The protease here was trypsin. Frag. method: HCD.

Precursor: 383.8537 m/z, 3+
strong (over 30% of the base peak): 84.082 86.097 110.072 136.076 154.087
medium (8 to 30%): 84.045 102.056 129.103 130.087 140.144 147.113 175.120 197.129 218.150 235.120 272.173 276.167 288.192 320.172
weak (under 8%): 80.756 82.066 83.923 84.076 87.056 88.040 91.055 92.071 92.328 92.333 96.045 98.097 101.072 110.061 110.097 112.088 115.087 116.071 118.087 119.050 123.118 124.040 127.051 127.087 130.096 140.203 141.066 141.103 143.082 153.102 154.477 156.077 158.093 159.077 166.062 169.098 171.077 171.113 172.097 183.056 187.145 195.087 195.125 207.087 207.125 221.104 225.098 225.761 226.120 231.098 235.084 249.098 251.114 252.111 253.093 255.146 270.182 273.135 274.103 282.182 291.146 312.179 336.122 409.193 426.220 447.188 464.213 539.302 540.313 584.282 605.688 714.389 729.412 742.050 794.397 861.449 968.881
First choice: KYGDM[Oxidation]INHR
ID confidence: 98%
Competing matches: n/a
Elemental formula: C48H76N16O15S
Monoisotopic mass: 1148.5397 Da
Error: -0.4 ppm
Neutral mass: 1148.539 Da
Order taken from the database: K1-D4
Annotated peaks: y1 = 175.120, y2 = 312.179, y3 = 426.220, y4 = 539.302, b4 = 464.213, y1-17 = 158.093, y3-17 = 409.193, b4-17 = 447.188, imm K-17 = 84.082, imm L/I = 86.097, imm N = 87.056, imm D = 88.040, imm H = 110.072, imm R-17 = 112.088, imm Y = 136.076